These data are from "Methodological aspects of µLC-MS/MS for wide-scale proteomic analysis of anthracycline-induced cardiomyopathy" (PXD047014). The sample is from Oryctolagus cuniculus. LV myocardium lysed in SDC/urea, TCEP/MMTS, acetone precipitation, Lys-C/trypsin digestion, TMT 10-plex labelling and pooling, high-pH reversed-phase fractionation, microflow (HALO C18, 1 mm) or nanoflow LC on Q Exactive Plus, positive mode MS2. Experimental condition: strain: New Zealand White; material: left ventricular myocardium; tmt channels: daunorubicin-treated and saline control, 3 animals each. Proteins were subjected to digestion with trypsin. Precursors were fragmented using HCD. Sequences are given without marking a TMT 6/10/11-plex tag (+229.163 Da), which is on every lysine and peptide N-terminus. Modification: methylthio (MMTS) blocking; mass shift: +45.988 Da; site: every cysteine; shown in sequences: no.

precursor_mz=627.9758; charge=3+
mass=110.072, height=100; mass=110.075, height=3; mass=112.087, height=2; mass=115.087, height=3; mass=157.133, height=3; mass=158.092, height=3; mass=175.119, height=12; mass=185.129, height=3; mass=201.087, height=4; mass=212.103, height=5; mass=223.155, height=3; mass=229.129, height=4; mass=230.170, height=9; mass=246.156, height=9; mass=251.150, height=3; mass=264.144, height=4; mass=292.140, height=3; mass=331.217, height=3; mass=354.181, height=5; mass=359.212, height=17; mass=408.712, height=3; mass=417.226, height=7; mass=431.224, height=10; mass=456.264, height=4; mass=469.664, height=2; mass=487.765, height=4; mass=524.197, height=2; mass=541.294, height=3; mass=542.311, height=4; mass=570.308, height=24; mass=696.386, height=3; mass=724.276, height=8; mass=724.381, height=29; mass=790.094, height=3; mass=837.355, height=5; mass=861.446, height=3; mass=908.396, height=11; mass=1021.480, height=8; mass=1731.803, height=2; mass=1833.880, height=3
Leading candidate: EPNPGHLAIAECEAR
Probability: 0.99
Alternative assignments: -
Mods: only the fixed ones; Precursor error: -1.1 ppm; Explained intensity: 89%; Neutral mass: 1880.906 Da; Residues whose order the peaks leave open: P4-G5, A10-E11, C12-E13
Peak labels: 110.072 is immonium H; 112.087 is immonium R-NH3; 157.133 is internal LA-CO; 158.092 is y(1)-NH3; 175.119 is y(1); 185.129 is internal LA; 201.087 is internal AE; 212.103 is internal PN; 223.155 is internal HL-CO; 229.129 is y(2)-NH3; 230.170 is whole tag; 246.156 is y(2); 251.150 is internal HL; 292.140 is internal PGH; 331.217 is a(1); 359.212 is b(1); 431.224 is b(6)++; 456.264 is b(2); 487.765 is b(7)++; 524.197 is y(4); 542.311 is a(3); 570.308 is b(3); 696.386 is a(5); 724.276 is y(6); 724.381 is b(5); 837.355 is y(7); 861.446 is b(6); 908.396 is y(8); 1021.480 is y(9)